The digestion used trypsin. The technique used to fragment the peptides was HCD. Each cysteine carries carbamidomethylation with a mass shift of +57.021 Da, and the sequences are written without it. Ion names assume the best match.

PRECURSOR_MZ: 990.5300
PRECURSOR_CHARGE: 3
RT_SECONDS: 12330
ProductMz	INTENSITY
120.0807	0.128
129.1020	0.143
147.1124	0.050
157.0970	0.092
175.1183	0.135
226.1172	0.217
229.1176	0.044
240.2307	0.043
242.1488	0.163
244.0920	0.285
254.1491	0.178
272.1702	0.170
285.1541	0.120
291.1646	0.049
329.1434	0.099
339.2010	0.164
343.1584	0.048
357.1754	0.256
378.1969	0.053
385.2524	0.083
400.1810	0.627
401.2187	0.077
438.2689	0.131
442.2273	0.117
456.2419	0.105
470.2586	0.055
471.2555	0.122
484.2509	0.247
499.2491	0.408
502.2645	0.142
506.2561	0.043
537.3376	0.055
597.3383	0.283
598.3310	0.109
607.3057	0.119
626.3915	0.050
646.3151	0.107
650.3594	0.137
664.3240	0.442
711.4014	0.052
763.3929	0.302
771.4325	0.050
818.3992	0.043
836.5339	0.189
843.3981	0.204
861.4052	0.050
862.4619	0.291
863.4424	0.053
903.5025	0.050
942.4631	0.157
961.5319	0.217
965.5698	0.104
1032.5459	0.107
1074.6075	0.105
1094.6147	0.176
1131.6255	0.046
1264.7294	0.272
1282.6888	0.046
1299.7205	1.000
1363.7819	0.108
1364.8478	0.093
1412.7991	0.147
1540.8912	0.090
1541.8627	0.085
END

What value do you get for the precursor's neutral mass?
Neutral mass = 3 × (m/z − 1.00728) = 2968.568 Da.

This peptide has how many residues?
A total of 28 residues.

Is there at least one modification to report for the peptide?
Yes. Reportable: carbamylation on the N-terminus.

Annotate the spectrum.
147.1124 (y1+ +K), 291.1646 (y3+ +SG), 378.1969 (y4+ +S), 506.2561 (y5+ +Q), 607.3057 (y6+ +T), 664.3240 (y7+ +G), 763.3929 (y8+ +V), 862.4619 (y9+ +V), 961.5319 (y10+ +V), 1074.6075 (y11+ +I), 1299.7205 (y13+ +PQ), 650.3594 (y13++), 1412.7991 (y14+ +L), 157.0970 (b1+ +(carb)-L), 285.1541 (b2+ +Q), 400.1810 (b3+ +D), 499.2491 (b4+ +V), 646.3151 (b5+ +F), 861.4052 (b7+ +NT), 1282.6888 (y13-NH3+), 843.3981 (b7-H2O+), 942.4631 (b8-H2O+), 129.1020 (a1+), 471.2555 (a4+), 226.1172 (PQ internal), 229.1176 (DI internal), 242.1488 (IQ internal), 244.0920 (QD internal), 339.2010 (QLP internal), 343.1584 (QDV internal), 357.1754 (GADI internal), 438.2689 (PQIV internal), 470.2586 (DIIQ internal), 537.3376 (PQIVV internal), 120.0807 (immonium F)

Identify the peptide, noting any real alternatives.
(carb)-LQDVFNTVGADIIQLPQIVVVGTQSSGK, probability 0.99

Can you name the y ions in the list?
y1, y3, y4, y5, y6, y7, y8, y9, y10, y11, y13 and y14.

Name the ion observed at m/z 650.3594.
Peak m/z 650.3594 -> y13++: the last 13 residues (PQIVVVGTQSSGK), charge 2+.

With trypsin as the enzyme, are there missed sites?
It has none.

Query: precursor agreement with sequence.
By calculation the m/z is 990.5363, which means an error of -6.3 ppm.